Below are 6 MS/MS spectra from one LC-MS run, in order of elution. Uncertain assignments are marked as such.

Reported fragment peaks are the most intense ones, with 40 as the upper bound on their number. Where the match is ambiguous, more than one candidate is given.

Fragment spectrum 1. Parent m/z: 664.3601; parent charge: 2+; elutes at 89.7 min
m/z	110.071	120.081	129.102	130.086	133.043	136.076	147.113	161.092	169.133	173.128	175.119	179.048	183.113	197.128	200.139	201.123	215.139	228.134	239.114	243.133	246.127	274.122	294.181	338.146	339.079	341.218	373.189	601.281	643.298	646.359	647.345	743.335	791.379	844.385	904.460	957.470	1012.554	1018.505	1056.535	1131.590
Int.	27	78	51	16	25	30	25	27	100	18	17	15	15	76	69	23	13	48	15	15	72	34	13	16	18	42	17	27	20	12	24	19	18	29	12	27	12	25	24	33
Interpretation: PVINIEDLTE[+57.0215]K
Estimated confidence: very low
Also possible: PVINIED[+57.0215]LTEK, very low; PVINIE[+57.0215]DLTEK, very low
Peak assignments (first sequence): 147.113 y1 | 791.379 y6 | 904.460 y7 | 1018.505 y8 | 1131.590 y9 | 197.128 b2 | 129.102 y1-18 | 130.086 y1-17 | 169.133 a2 | 341.218 internal INI

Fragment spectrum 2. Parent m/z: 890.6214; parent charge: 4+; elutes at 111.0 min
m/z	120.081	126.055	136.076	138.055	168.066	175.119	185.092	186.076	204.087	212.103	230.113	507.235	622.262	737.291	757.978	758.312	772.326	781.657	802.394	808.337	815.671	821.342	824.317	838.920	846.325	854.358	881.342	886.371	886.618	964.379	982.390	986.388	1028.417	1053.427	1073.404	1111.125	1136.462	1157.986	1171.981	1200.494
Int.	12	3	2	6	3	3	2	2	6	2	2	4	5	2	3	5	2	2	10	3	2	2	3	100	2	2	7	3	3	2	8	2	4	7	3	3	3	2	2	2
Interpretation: no peptide assigned

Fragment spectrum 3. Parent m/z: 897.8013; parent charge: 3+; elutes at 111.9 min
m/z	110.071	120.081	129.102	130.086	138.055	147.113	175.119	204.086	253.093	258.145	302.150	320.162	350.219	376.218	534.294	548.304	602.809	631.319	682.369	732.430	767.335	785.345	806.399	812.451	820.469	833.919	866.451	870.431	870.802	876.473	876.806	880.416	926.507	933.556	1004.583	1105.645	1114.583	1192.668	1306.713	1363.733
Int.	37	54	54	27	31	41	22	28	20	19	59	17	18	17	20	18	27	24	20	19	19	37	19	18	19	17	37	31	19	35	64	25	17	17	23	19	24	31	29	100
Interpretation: VIHDHFGIVEGLM[+15.9949]TTVH[+57.0215]AITATQK
Estimated confidence: very low
Peak assignments: 147.113 y1 | 376.218 y3 | 548.304 y5 | 732.430 y7 | 926.507 y8 | 350.219 b3 | 806.399 b7 | 602.809 b11^2 | 833.919 b15^2 | 129.102 y1-18 | 130.086 y1-17 | 258.145 y2-17 | 876.473 precursor-64^3 | 110.071 immonium H | 120.081 immonium F | 876.806 precursor-64^3 M+1

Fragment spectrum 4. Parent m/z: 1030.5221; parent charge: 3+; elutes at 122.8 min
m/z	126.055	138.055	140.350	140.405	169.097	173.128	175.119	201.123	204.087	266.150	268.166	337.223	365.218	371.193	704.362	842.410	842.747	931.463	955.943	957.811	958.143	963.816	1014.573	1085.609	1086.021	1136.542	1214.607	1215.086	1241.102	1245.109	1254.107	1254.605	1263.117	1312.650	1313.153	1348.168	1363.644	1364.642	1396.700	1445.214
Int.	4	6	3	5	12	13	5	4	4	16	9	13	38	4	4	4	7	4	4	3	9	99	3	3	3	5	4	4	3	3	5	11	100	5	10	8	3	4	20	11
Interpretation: TVPPAVPGVTFLSGGQSEEEASLNLNAINR and a sodium ion in place of a proton (+21.982 Da), position not fixed by the fragments
Estimated confidence: low
Peak assignments: 175.119 y1 | 1014.573 y9 | 1085.609 y10 | 955.943 y18^2 | 1086.021 y20^2 | 1136.542 y21^2 | 1263.117 y24^2 | 1312.650 y25^2 | 1348.168 y26^2 | 1396.700 y27^2 | 931.463 y27^3 | 1445.214 y28^2 | 963.816 y28^3 | 201.123 b2 | 1254.107 y24-18^2 | 1254.605 y24-17^2 | 173.128 a2 | 169.097 internal PA | 266.150 internal PPA | 268.166 internal PAV | 365.218 internal VPPA | 1313.153 y25^2 M+1

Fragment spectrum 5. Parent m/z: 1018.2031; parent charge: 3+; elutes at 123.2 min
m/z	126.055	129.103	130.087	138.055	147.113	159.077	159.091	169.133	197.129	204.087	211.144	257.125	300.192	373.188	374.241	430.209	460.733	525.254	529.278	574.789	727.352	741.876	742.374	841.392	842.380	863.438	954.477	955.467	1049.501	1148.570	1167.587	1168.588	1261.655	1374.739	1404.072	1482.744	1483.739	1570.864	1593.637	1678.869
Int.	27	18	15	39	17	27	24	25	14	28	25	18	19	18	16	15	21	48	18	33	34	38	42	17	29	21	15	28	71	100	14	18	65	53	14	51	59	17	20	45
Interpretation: H[+57.0215]IADLAGNAEVILPVPAFNVINGGSHAGNK
Estimated confidence: very low
Also possible: HIADLAGNAE[+57.0215]VILPVPAFNVINGGSHAGNK, very low
Peak assignments (first sequence): 147.113 y1 | 727.352 y8 | 841.392 y9 | 954.477 y10 | 1167.587 y12 | 1482.744 y15 | 741.876 y15^2 | 1678.869 y17 | 460.733 b9^2 | 1049.501 b10 | 525.254 b10^2 | 1148.570 b11 | 574.789 b11^2 | 1261.655 b12 | 1374.739 b13 | 1570.864 b15 | 129.103 y1-18 | 130.087 y1-17 | 169.133 internal PV-28 | 197.129 internal PV | 211.144 internal LP | 430.209 internal PAFN | 529.278 internal PAFNV | 742.374 y15^2 M+1 | 1168.588 y12 M+1 | 1483.739 y15 M+1

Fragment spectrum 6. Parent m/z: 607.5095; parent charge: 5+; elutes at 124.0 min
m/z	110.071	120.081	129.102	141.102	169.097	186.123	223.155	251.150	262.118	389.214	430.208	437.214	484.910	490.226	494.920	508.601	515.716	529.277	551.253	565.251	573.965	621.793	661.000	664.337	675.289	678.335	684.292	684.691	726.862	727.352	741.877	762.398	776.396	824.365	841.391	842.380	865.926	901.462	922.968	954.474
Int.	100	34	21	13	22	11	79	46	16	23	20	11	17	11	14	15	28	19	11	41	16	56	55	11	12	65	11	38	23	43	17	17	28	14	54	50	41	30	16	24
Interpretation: HIADLAGNAEVILPVPAFNVINGGSHAGNK, carrying a calcium ion in place of two protons (+37.947 Da) at an undetermined site
Estimated confidence: low
Peak assignments: 389.214 y4 | 727.352 y8 | 841.391 y9 | 954.474 y10 | 741.877 y15^2 | 494.920 y15^3 | 251.150 b2 | 437.214 b4 | 515.716 b10^2 | 565.251 b11^2 | 621.793 b12^2 | 678.335 b13^2 | 726.862 b14^2 | 776.396 b15^2 | 129.102 y1-18 | 824.365 y9-17 | 223.155 a2 | 141.102 internal PA-28 | 169.097 internal PA | 262.118 internal FN | 430.208 internal PAFN | 529.277 internal PAFNV | 110.071 immonium H | 120.081 immonium F

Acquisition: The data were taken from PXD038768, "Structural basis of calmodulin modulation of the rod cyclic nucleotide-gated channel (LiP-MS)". The sample was obtained from Bos taurus. Experimental condition: material: rod outer segment membranes. Digested with trypsin. The mass spectrometer used was Orbitrap Exploris 480, with HCD as the fragmentation method.